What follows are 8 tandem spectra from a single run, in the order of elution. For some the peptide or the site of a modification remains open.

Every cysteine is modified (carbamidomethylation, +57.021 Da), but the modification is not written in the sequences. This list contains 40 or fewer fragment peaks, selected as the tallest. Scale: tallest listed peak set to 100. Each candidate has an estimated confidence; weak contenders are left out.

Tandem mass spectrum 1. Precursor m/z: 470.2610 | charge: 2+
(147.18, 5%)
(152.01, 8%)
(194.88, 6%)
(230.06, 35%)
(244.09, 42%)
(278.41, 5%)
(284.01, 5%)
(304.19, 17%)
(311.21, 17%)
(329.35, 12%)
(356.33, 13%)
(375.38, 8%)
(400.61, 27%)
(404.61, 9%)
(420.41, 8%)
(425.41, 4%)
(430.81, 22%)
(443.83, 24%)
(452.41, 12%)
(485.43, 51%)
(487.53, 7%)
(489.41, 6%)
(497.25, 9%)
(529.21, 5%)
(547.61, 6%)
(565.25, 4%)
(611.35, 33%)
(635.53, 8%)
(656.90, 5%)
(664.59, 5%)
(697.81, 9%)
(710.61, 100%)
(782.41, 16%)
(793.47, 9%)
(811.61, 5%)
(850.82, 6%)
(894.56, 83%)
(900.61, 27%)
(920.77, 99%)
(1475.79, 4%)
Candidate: TQVHVVEK - 0.80; alternatively something unlisted - 0.20
Peak identities: y6 710.61; b2 230.06; y5 611.35; b3-H2O 311.21; b3 329.35; b7 793.47; y3 375.38; b5-H2O 547.61; b6 664.59; y1 147.18; b5 565.25

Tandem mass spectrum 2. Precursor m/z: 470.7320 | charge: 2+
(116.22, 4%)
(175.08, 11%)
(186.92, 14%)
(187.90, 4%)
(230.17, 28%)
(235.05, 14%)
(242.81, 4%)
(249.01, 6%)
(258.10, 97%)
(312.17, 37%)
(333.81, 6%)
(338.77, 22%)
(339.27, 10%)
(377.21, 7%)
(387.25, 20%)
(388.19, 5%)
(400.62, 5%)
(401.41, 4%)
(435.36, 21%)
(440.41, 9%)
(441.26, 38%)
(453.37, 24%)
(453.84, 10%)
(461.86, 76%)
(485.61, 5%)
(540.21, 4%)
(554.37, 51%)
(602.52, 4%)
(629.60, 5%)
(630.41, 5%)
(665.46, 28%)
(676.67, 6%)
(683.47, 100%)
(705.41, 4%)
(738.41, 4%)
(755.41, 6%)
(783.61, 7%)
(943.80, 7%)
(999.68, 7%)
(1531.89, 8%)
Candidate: AWEIEHR - 0.95
Molecular formula: C42H61N13O12
Calculated monoisotopic mass: 939.4563 Da
Intensity explained: 71%
Cleavages seen: 6 of 6
From protein: AprA (aprA, A6YCU1)
Peak identities: y5 683.47; b2 258.10; p-H2O^2 461.86; y4 554.37; y3 441.26; y2 312.17; y5-H2O 665.46; a2 230.17; y6^2 435.36; b3 387.25; y1 175.08; b3+i 388.19; a6 738.41

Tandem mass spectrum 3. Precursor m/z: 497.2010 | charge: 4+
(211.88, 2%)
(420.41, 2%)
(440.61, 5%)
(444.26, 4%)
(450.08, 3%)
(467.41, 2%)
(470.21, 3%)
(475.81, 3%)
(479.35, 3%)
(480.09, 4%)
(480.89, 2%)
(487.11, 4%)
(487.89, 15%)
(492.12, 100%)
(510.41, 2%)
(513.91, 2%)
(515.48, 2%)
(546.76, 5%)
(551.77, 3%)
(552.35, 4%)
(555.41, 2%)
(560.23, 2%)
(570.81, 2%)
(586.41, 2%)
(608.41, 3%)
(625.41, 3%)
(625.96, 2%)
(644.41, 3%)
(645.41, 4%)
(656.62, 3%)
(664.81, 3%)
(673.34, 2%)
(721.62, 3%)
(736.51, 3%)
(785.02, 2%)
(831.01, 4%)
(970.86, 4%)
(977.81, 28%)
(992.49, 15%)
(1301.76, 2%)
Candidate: none found

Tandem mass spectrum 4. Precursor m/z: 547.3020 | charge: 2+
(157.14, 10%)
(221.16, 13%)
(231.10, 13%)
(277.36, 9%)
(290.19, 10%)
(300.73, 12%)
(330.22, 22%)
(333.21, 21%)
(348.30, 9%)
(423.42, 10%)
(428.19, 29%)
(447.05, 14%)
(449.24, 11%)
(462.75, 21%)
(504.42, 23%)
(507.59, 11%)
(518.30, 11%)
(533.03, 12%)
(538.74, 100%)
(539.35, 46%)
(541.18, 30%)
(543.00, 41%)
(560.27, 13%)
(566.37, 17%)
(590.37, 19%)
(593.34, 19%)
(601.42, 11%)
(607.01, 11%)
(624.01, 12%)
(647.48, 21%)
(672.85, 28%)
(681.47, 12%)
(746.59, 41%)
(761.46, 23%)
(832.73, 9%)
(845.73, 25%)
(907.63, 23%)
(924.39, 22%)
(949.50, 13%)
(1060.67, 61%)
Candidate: FTVVSNALSR - 0.90
Molecular formula: C48H80N14O15
Calculated monoisotopic mass: 1092.5928 Da
Intensity explained: 33%
Cleavages seen: 5 of 9
From protein: Terpenoid cyclase domain-containing protein (dnl_46020, A0A975GID3)
Peak identities: p-H2O^2 538.74; y7 746.59; y8 845.73; b3-H2O 330.22; y6 647.48; a2 221.16; b2-H2O 231.10; y5 560.27; y8^2 423.42; y1-H2O 157.14; b3 348.30; b8 832.73

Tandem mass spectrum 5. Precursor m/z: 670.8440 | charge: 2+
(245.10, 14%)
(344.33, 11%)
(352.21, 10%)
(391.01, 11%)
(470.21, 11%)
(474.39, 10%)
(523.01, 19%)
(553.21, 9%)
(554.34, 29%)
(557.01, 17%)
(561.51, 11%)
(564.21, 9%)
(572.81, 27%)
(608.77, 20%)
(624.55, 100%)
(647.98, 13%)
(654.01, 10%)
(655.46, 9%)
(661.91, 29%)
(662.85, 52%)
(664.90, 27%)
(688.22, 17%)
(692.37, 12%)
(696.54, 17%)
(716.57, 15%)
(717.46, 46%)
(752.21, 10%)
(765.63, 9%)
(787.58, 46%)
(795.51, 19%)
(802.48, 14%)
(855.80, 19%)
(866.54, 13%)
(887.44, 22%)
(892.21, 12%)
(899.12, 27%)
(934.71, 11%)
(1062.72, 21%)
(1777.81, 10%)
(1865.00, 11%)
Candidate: YDQFYPPVIAK - 0.85; alternatively something unlisted - 0.15
Molecular formula: C66H93N13O17
Calculated monoisotopic mass: 1339.6812 Da
Intensity explained: 35%
Cleavages seen: 4 of 10
From protein: Sulfite reductase, dissimilatory-type, subunit beta (dsrB, A0A975GFU4)
Peak identities: y6 624.55; b5 717.46; y7 787.58; b4 554.34; p-H2O^2 661.91; y9 1062.72; y8 934.71

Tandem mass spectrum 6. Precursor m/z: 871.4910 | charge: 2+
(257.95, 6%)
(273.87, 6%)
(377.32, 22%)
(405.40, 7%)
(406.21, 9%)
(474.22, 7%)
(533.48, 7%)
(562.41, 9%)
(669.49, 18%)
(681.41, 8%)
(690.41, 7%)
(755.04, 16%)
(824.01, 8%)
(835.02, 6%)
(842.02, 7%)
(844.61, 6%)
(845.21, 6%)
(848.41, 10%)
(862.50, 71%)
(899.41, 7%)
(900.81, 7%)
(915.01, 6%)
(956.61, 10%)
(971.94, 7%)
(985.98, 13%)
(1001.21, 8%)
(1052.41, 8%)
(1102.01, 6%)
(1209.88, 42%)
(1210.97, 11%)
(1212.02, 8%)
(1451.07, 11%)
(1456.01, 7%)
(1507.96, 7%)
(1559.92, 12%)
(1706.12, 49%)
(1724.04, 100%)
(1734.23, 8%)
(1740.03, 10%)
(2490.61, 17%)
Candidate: FSGLKPHVSVLTSTIR - 0.90
Molecular formula: C79H132N22O22
Calculated monoisotopic mass: 1740.9887 Da
Intensity explained: 36%
Cleavages seen: 5 of 15
From protein: Formate--tetrahydrofolate ligase (fhs, A0A975GHH4)
Peak identities: p-H2O^2 862.50; y11 1209.88; a4 377.32; y12^2 669.49; y11+i 1210.97; y13 1451.07; b8-H2O 848.41; b4 405.40; y6 690.41; y14 1507.96; b5 533.48

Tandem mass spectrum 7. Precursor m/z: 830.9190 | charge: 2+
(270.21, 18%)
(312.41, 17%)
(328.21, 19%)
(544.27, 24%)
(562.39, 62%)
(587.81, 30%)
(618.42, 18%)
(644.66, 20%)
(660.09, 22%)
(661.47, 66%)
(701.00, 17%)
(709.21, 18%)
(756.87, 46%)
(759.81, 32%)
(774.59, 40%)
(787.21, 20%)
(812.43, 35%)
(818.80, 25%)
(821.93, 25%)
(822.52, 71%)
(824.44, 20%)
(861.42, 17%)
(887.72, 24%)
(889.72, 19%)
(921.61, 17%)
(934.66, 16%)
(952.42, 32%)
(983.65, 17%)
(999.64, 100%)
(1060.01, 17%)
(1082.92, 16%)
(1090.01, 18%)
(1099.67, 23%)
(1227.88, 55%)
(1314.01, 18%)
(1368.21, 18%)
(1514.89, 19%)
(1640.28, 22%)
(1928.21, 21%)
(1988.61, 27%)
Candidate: SSQMLLNLIVENGDK - 0.95
Molecular formula: C70H121N19O25S
Calculated monoisotopic mass: 1659.8502 Da
Intensity explained: 29%
Cleavages seen: 5 of 14
From protein: Large ribosomal subunit protein bL25 (rplY, A0A975GFX0)
Peak identities: y6 661.47; y5 562.39; y11 1227.88; y7 774.59; p-H2O^2 821.93; y8 or b8 887.72; b10 1099.67; b14 1514.89; b9-NH3 or y9-H2O 983.65

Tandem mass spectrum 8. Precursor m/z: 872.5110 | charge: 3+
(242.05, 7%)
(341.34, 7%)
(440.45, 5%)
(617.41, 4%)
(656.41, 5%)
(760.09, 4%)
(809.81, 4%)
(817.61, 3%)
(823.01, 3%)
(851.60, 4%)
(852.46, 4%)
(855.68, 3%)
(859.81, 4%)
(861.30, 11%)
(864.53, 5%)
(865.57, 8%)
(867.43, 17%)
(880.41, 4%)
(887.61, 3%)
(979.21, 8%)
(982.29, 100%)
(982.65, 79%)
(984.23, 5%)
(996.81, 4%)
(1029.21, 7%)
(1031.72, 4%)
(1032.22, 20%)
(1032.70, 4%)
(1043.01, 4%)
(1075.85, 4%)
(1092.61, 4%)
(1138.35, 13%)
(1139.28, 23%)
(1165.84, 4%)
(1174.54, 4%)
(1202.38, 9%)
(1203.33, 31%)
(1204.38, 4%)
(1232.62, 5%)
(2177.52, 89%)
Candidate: VLGAVNVPLIVWGVGNPQKDEAVLK - 0.90
Molecular formula: C121H199N31O33
Calculated monoisotopic mass: 2614.4847 Da
Intensity explained: 28%
Cleavages seen: 7 of 24
From protein: Acetyl-CoA decarbonylase/synthase complex, subunit delta (cdhD, A0A975B9A4)
Peak identities: y18^2 982.29; y21^2 1138.35; y23^2 1202.38; b20^2 1029.21; y6-H2O 656.41; b5 440.45; y19^2 1031.72; b11 1075.85

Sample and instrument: Organism of origin: Desulfonema limicola str. Jadebusen. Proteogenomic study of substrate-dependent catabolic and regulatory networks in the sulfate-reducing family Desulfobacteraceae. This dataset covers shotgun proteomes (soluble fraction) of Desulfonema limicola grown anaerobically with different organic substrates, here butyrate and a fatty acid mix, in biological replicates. Sample details: strain: Jadebusen; material: cells; extract: whole-cell urea/thiourea lysate, tryptic in-solution digest (shotgun). The proteins had been digested by trypsin. Spectrometer: Bruker Daltonics amaZon series. Fragment tolerance: 0.5 m/z.